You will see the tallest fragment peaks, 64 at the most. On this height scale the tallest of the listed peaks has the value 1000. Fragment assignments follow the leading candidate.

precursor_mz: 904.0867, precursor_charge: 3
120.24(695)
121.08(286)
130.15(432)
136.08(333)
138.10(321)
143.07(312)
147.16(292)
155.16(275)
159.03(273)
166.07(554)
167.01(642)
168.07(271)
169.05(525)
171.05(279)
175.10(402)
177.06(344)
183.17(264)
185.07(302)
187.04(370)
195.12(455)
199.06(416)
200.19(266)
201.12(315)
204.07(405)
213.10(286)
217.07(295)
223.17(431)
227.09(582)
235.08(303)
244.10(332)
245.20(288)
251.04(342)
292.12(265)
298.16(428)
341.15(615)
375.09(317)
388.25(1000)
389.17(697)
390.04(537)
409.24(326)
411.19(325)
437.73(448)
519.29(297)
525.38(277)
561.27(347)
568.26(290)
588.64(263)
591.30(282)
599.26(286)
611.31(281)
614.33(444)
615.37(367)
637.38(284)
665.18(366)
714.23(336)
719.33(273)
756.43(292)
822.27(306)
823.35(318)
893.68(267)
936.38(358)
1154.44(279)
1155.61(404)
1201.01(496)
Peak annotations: -
Sequence: unassigned

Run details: This one is from Mus musculus. The measurements were made on Orbitrap Fusion Lumos. Fragment tolerance: 0.5 m/z.